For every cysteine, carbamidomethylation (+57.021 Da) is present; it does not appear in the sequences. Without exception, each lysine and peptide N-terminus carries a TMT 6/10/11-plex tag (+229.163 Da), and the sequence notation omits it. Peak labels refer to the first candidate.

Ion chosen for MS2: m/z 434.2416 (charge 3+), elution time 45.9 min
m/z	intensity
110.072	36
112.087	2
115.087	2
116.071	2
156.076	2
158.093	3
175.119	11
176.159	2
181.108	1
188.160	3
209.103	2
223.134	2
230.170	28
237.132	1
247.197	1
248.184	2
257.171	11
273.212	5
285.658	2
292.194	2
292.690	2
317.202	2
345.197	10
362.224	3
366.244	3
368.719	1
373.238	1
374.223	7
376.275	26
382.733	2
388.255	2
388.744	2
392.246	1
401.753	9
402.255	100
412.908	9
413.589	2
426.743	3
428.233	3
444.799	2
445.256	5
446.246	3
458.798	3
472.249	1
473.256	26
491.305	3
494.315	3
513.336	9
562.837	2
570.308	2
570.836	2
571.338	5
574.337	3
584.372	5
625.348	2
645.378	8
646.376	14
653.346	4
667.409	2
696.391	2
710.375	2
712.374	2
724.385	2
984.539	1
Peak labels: 376.275 y1 +K; 513.336 y2 +H; 257.171 y2 2+; 584.372 y3 +A; 292.690 y3 2+; 345.197 b1 +D; 473.256 b2 +Q; 570.308 b3 +P; 667.409 y4-CH4SO; 653.346 b4-CH4SO; 724.385 b5-CH4SO; 317.202 a1; 445.256 a2; 412.908 precursor-CH4SO 3+; 428.233 precursor-H2O 3+; 110.072 immonium H; 230.170 intact tag
Best candidate: DQPM[Oxidation]AHK
Confidence in the match: 0.99
Mass error: +1.4 ppm
Matched intensity: 43%
Cleavages seen: 6 of 6
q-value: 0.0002
Residues whose order the peaks leave open: none

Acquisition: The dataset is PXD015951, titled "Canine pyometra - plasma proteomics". Biological source: Canis lupus familiaris. Lithium-heparin plasma; BCA, reduction (DTT), alkylation (IAA), acetone precipitation, trypsin digestion; TMT sixplex labelling with pooled internal standard at 126; nanoLC C18 50 cm, 120 min gradient; Q Exactive Plus DDA Top8 positive mode, HCD. The sample: material: blood plasma. Protein digestion was performed with trypsin. Mass spectrometer: Q Exactive Plus.